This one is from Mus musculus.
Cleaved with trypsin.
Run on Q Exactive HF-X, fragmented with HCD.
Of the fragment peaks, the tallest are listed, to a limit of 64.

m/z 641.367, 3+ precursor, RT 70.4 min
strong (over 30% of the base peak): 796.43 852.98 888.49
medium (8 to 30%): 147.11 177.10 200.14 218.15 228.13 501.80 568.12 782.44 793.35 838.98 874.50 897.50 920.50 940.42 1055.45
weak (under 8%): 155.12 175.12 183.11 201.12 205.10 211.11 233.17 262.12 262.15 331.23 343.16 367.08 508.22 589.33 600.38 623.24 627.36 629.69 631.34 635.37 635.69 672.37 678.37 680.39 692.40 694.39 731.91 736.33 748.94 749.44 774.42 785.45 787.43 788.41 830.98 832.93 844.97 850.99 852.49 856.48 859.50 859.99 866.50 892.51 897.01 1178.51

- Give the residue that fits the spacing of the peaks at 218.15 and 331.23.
  Gap of 113.08 observed, consistent with residue mass 113.08 for leucine or isoleucine (L/I).

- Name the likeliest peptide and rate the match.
  GFGFIRLETRTLAEIAK (0.99)

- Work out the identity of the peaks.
  y1 +K = 147.11, y2 +A = 218.15, y3 +I = 331.23, y9²⁺ = 501.80, y15²⁺ = 859.50, b2 +GF = 205.10, b3 +G = 262.12, b6 +FIR = 678.37, b8 +LE = 920.50, b10²⁺ +TR = 589.33, b13²⁺ +TLA = 731.91, b14²⁺ +E = 796.43, b15²⁺ +I = 852.98, b16²⁺ +A = 888.49, y2-H2O = 200.14, y2-NH3 = 201.12, y12-NH3²⁺ = 692.40, y13-NH3²⁺ = 748.94, y15-NH3²⁺ = 850.99, b11-NH3²⁺ = 631.34, b14-H2O²⁺ = 787.43, a2 = 177.10, a8 = 892.51, prec-H2O³⁺ = 635.37, prec-NH3³⁺ = 635.69, y13-NH3²⁺ M+1 = 749.44

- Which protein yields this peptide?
  Non-POU domain-containing octamer-binding protein (Nono, Q99K48), residues 112 to 128.

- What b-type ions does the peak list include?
  b2, b3, b6, b8, b10, b13, b14, b15 and b16.